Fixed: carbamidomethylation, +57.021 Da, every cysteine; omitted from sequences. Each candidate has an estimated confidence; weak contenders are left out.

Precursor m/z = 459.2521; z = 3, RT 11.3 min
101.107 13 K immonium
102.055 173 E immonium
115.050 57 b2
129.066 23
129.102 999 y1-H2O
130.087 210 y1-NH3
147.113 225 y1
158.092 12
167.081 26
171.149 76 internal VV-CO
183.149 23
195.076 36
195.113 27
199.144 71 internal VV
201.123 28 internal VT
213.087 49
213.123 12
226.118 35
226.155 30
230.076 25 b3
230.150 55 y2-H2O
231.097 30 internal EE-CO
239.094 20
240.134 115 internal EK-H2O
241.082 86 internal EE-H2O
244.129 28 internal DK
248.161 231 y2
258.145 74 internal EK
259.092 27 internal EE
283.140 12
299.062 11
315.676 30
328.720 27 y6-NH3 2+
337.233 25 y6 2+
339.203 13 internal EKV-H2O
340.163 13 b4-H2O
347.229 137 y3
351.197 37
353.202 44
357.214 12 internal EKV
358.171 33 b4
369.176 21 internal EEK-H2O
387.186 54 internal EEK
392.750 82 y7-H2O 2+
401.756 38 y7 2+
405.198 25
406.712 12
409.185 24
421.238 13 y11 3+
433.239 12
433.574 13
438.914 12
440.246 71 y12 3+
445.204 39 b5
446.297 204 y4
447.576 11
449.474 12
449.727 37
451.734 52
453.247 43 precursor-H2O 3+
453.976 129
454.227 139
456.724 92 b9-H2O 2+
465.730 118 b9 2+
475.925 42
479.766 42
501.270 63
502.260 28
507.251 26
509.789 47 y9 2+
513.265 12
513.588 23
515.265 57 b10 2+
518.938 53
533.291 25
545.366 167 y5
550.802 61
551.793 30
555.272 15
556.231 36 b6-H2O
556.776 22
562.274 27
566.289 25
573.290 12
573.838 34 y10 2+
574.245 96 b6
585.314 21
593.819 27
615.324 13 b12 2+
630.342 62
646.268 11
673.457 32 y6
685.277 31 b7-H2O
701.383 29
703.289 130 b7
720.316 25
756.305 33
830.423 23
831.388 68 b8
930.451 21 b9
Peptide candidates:
1) GGDKSEEKVVVTK (prob. 0.99)
PTMs: none | Molecular formula: C58H102N16O22 | Monoisotopic mass: 1374.7355 Da | Error: -0.7 ppm | Explained intensity: 72% | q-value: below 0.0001 | Taxon: Homo sapiens | Observed mass: 1374.734 Da

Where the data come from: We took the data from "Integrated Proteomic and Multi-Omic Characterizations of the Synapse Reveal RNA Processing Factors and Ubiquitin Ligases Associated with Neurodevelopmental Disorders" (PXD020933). The study's record names Homo sapiens and Mus musculus. Sample conditions: strain: hiPSC-derived induced neurons; material: induced neurons; time: 3 weeks; extract: postsynaptic density fraction. The enzyme used for digestion was trypsin. Fragmentation: HCD; instrument: Q Exactive.